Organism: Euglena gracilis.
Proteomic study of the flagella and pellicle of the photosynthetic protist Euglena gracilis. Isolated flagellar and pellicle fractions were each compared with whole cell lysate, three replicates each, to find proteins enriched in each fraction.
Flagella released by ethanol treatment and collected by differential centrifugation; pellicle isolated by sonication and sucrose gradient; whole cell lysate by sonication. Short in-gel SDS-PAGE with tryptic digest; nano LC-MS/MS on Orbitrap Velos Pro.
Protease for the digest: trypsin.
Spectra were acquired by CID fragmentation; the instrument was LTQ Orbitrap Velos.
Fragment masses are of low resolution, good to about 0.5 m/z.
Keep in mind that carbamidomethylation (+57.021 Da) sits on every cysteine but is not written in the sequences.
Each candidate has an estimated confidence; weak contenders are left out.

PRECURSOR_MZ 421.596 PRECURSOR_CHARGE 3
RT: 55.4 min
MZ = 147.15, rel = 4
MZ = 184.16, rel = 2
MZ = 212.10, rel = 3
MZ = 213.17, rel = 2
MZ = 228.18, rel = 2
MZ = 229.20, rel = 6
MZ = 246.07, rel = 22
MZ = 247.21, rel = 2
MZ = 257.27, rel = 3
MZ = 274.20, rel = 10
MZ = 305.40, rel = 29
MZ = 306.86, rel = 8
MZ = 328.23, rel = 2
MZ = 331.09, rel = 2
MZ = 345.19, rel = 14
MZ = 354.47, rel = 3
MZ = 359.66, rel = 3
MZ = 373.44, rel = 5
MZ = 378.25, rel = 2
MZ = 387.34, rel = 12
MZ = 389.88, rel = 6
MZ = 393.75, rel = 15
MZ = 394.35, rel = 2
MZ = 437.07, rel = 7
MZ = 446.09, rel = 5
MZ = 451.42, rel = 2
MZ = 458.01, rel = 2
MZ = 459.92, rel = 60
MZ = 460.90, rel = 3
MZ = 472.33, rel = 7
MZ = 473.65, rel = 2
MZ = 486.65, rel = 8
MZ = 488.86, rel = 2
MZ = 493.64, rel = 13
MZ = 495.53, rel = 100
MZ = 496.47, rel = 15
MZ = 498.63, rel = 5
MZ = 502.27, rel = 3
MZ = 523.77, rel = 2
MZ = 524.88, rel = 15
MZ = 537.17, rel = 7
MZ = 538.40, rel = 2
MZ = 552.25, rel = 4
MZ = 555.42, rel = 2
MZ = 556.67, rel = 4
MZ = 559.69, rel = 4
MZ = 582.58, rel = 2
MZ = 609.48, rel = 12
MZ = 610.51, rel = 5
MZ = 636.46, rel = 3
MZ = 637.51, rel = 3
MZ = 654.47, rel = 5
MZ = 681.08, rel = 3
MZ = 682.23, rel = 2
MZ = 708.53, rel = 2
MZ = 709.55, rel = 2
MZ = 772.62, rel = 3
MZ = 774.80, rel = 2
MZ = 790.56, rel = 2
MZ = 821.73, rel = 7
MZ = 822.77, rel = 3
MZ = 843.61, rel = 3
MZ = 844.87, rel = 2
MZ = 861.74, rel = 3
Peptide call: CLAPLVHVLLK
Confidence: 0.99
Mods: only the fixed ones; Calculated monoisotopic mass: 1261.7580 Da; Backbone bonds with an ion: 8 of 10; Neutral mass: 1261.766 Da; Termini: one end was not made by the enzyme; Order not shown by the fragments: C1-L2
Labelled peaks: {"147.15": "y1", "246.07": "a2", "274.20": "b2", "305.40": "y5^2+", "345.19": "b3", "373.44": "y3", "387.34": "b7-H2O^2+", "459.92": "y8^2+", "472.33": "y4", "493.64": "b9-H2O^2+", "495.53": "y9^2+", "555.42": "b5", "609.48": "y5", "610.51": "y5 13C", "636.46": "b6-H2O", "654.47": "b6", "708.53": "y6", "821.73": "y7", "822.77": "y7 13C"}